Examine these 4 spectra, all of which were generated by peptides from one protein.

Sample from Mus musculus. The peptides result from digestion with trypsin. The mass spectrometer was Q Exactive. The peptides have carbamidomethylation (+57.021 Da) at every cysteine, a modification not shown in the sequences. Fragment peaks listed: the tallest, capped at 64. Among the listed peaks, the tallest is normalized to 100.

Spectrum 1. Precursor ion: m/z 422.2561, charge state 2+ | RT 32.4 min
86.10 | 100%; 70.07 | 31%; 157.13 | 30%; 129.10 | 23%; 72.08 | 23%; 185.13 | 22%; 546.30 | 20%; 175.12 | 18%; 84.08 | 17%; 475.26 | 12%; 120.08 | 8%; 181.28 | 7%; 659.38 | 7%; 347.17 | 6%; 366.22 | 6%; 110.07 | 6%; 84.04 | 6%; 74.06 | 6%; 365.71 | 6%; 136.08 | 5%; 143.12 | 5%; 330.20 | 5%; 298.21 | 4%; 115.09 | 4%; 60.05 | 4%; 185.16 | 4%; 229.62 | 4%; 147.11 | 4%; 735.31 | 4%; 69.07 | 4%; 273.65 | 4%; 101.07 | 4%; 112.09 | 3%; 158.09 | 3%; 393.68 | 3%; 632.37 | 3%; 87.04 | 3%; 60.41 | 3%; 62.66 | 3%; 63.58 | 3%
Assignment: LALAKGDR
ID confidence: 0.99
Fragment assignments:
| m/z | ion |
|---|---|
| 84.08 | imm. K-17 |
| 86.10 | imm. L/I |
| 112.09 | imm. R-17 |
| 157.13 | a2 |
| 158.09 | y1-17 |
| 175.12 | y1 |
| 185.13 | b2 |
| 229.62 | y4-17^2+ |
| 273.65 | y5^2+ |
| 298.21 | b3 |
| 330.20 | y6^2+ |
| 347.17 | y3 |
| 365.71 | y7^2+ |
| 475.26 | y4 |
| 546.30 | y5 |
| 659.38 | y6 |

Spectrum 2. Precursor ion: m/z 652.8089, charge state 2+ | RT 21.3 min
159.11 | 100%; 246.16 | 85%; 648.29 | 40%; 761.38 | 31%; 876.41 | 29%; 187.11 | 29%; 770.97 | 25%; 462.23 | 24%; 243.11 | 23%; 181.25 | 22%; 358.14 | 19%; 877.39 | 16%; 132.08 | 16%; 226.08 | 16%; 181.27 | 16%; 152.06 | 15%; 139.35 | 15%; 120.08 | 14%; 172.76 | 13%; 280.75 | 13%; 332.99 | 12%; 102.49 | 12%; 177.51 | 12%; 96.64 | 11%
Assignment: SVNQDLADTDAR
ID confidence: 0.99
Fragment assignments:
| m/z | ion |
|---|---|
| 159.11 | a2 |
| 187.11 | b2 |
| 243.11 | int NQ |
| 246.16 | y2 |
| 358.14 | int NQD |
| 462.23 | y4 |
| 648.29 | y6 |
| 761.38 | y7 |
| 876.41 | y8 |

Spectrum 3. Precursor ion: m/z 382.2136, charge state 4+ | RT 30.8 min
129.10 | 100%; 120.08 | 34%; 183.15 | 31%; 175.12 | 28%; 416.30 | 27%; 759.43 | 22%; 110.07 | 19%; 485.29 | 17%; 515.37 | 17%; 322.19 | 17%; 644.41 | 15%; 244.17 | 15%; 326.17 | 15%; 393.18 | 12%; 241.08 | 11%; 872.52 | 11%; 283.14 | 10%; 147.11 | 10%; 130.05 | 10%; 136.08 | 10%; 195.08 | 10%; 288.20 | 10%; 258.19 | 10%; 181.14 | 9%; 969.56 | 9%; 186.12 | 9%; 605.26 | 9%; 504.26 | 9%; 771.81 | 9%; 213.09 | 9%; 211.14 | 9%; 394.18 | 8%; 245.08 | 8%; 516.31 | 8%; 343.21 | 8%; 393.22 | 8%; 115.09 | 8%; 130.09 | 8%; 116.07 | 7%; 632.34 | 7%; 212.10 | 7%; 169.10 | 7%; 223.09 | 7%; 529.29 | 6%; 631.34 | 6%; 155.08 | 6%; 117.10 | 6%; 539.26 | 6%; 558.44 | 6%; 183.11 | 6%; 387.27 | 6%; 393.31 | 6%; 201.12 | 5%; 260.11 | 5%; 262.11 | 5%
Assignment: QENGKPLDEVLRK
ID confidence: 0.99
Fragment assignments:
| m/z | ion |
|---|---|
| 129.10 | y1-18 |
| 130.09 | y1-17 |
| 147.11 | y1 |
| 241.08 | b2-17 |
| 258.19 | y4^2+ |
| 326.17 | int PLD |
| 416.30 | y3 |
| 485.29 | y8^2+ |
| 515.37 | y4 |
| 539.26 | b5-18 |
| 644.41 | y5 |
| 759.43 | y6 |
| 872.52 | y7 |
| 969.56 | y8 |

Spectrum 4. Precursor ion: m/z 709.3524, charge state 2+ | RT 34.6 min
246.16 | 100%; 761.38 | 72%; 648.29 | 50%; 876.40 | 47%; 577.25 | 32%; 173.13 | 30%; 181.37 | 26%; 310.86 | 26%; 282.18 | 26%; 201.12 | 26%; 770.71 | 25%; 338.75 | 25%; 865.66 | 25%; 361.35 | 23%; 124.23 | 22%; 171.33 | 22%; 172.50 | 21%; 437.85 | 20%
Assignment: LSVNQDLADTDAR
ID confidence: 0.99
Fragment assignments:
| m/z | ion |
|---|---|
| 173.13 | a2 |
| 201.12 | b2 |
| 246.16 | y2 |
| 282.18 | b3-18 |
| 577.25 | y5 |
| 648.29 | y6 |
| 761.38 | y7 |
| 876.40 | y8 |

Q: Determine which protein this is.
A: Annexin A1 (Anxa1, P10107).

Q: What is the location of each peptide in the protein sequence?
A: QENGKPLDEVLRK (86-98), LALAKGDR (181-188), LSVNQDLADTDAR (192-204), SVNQDLADTDAR (193-204).

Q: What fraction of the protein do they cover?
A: 34 of 346 residues (10%).